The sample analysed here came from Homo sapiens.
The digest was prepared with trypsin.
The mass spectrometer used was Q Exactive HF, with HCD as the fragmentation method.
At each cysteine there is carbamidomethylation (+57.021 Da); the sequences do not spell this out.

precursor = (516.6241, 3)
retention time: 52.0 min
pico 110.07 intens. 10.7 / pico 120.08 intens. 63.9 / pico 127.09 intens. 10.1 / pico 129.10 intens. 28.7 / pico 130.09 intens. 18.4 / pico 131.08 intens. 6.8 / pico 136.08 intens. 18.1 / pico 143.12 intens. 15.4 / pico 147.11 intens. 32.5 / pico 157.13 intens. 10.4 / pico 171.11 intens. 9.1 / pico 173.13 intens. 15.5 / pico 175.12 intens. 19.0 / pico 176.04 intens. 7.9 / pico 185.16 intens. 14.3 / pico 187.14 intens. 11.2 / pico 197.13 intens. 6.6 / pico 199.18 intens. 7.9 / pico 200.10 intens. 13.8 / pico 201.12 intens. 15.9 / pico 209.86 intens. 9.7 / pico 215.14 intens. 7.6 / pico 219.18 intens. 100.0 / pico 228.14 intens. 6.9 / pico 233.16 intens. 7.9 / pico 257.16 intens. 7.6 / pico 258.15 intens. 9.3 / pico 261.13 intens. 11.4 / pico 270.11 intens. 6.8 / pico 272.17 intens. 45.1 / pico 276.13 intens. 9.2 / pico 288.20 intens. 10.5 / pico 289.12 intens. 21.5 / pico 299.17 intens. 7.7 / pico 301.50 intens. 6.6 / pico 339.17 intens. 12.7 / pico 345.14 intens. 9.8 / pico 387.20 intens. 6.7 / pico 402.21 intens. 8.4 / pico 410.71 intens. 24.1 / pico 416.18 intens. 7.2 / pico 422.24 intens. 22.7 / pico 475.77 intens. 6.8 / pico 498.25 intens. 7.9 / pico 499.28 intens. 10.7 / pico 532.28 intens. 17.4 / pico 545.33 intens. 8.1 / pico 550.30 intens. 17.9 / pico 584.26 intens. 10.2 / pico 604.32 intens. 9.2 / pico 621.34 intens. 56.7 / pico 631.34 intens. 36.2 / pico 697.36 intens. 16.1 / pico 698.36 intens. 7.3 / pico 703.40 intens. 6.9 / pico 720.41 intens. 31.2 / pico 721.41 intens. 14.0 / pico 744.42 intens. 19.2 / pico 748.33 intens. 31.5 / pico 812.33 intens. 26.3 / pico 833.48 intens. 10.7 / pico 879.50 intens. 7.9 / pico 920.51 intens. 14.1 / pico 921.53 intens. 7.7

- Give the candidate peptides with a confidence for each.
  1. ASEQVLSLVAQFQK, probability 99%

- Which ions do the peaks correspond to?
  120.08  imm F
621.34  y5
147.11  y1
720.41  y6
129.10  y1-H2O
422.24  y3
130.09  y1-NH3
550.30  y4
697.36  b7-H2O
920.51  y8
833.48  y7
345.14  int SEQ
604.32  y5-NH3
299.17  int VAQ
257.16  y2-H2O
416.18  b4
131.08  a2

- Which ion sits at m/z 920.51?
  The ion y8 accounts for m/z 920.51: the last 8 residues (SLVAQFQK), charge 1+.